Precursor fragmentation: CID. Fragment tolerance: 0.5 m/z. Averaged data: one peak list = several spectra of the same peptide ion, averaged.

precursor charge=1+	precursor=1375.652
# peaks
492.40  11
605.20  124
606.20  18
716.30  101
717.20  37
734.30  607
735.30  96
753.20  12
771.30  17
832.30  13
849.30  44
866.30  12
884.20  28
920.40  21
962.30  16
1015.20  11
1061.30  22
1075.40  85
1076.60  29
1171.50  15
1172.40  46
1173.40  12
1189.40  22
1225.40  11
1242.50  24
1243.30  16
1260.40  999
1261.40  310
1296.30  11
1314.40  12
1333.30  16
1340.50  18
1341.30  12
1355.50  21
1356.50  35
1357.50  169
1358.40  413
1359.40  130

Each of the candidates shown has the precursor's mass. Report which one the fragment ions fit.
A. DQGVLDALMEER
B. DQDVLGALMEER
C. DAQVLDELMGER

Answer: C (DAQVLDELMGER). Matched fragment ions of the b and y series: 2 for A, 1 for B and 11 for C.

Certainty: very strong
Assignments:
605.20 → y5+
606.20 → y5+ isotope
716.30 → y6-H2O+
717.20 → y6-H2O+ isotope
734.30 → y6+
735.30 → y6+ isotope
849.30 → y7+
884.20 → b8+
1061.30 → y9+
1189.40 → y10+
1260.40 → y11+
1261.40 → y11+ isotope
1357.50 → precursor-H2O+
1358.40 → precursor-NH3+